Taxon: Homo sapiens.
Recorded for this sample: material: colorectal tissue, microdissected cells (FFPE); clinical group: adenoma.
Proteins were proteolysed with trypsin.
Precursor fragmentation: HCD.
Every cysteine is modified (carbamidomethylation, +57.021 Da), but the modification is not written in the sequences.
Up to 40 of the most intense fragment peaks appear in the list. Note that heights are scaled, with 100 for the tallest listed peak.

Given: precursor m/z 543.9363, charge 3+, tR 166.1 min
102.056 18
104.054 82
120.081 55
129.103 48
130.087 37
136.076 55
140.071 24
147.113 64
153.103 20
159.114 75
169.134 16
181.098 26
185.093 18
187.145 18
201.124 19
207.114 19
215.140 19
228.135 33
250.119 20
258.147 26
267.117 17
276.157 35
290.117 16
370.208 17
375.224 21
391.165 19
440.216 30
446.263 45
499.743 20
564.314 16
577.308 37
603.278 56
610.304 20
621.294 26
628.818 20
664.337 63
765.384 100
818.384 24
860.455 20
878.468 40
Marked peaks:
147.113	y1 +K
276.157	y2 +E
375.224	y3 +V
446.263	y4 +A
577.308	y5 +M
664.337	y6 +S
765.384	y7 +T
878.468	y8 +L
621.294	b5
129.103	y1-H2O
130.087	y1-NH3
258.147	y2-H2O
860.455	y8-H2O
440.216	b4-H2O
603.278	b5-H2O
102.056	a1
187.145	int(TL-CO)
215.140	int(TL)
228.135	int(LN)
290.117	int(SMA)
391.165	int(TSMA)
104.054	M immonium
136.076	Y immonium
Shortlist:
#1 ETLNYMLTSMAVEK - 0.99
Modifications: none
Theoretical neutral mass: 1628.7790 Da
Precursor mass error: +5.0 ppm
Source protein: HEAT repeat-containing protein 5A (HEATR5A, Q86XA9)
Residues: 1147-1160
Residues the ladder does not order: E1-Y5